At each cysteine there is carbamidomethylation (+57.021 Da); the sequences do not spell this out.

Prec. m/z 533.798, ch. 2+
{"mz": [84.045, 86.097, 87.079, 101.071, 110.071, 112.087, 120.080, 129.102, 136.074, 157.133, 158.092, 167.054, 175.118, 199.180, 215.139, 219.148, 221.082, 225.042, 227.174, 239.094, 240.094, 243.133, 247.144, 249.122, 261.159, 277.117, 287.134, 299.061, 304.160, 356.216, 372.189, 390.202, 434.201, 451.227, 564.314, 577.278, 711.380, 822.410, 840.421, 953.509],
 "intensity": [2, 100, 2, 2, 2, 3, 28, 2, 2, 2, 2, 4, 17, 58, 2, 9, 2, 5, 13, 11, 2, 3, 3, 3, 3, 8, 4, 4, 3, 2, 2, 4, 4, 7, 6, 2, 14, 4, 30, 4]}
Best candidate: LIEFLFER (very high)
Formula: C52H79N11O13 | Intensity explained: 86% | Bonds covered: 7 of 7 | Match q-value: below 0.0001 | Organism: Nitrospira moscoviensis | Order not shown by the fragments: none
Assigned peaks:
immonium L/I	86.097
a2	199.180
y6	840.421
immonium F	120.080
y1	175.118
y5	711.380
b2	227.174
int. EF	277.117
y3	451.227
y4	564.314
y3-NH3	434.201
y6-H2O	822.410
int. IEF	390.202
y7	953.509
y2-NH3	287.134
int. IE	243.133
immonium R-NH3	112.087
int. EF-CO	249.122
y2	304.160
int. FL	261.159
immonium E-H2O	84.045
int. IE-CO	215.139
y1-NH3	158.092
int. IEF-H2O	372.189
b3	356.216

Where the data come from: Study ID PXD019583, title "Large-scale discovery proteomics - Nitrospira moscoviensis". The origin of the sample is Nitrospira moscoviensis. Sample details: run type: fraction series; strain: M-1; genome: NZ_CP011801.1; material: cells; medium: NOB mineral salts medium with nitrite; setting: membrane bioreactor, steady state; extract: soluble protein fraction, high pH reversed-phase fractionated; fraction: high pH fraction 8. Digestion: trypsin. Instrument used: Q Exactive.